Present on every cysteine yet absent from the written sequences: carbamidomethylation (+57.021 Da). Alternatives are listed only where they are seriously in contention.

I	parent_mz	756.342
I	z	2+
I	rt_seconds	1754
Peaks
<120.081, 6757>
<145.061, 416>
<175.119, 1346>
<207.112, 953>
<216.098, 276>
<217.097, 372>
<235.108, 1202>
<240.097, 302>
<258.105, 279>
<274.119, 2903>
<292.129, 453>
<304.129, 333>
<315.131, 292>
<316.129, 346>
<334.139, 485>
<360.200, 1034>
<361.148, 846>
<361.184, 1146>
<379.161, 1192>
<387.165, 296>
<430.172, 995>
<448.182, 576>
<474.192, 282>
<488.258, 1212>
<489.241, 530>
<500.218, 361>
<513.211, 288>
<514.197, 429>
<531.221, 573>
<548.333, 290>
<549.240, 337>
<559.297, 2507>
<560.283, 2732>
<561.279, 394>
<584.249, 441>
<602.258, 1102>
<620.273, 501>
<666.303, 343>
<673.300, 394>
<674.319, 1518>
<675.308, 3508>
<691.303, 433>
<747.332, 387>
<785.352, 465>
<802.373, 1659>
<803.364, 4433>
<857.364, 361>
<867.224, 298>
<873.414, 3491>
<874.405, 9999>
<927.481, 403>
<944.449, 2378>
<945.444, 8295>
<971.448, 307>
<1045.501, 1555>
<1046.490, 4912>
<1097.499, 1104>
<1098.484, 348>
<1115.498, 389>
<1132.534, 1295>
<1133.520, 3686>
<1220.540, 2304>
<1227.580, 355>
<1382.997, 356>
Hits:
- GSFSSTAAQ[+0.9840]DAQGQR (low)
- GSFSSTAAQDAQGQ[+0.9840]R (very low)
- GSFSSTAAQDAQ[+0.9840]GQR (very low)
Too few site-determining ions to place the modification firmly.
Protein match: Integral membrane protein GPR180 (GPR180, Q86V85); Species: Homo sapiens
Peak assignments (best match): 120.081 immonium F, 145.061 b2, 175.119 y1, 207.112 internal SF-CO, 217.097 internal SF-H2O, 235.108 internal SF, 274.119 b3-H2O, 292.129 b3, 315.131 internal DAQ, 360.200 y3, 361.148 b4-H2O, 379.161 b4, 448.182 b5-H2O, 488.258 y4, 559.297 y5, 620.273 b7-H2O, 674.319 y6, 675.308 y13-H2O++, 691.303 b8-H2O, 747.332 prec-H2O++, 785.352 y7-H2O, 803.364 y7, 874.405 y8, 945.444 y9, 1046.490 y10, 1115.498 y11-H2O, 1133.520 y11, 1220.540 y12

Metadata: Derived from Homo sapiens. Protein digestion was performed with trypsin. Fragmentation technique: HCD.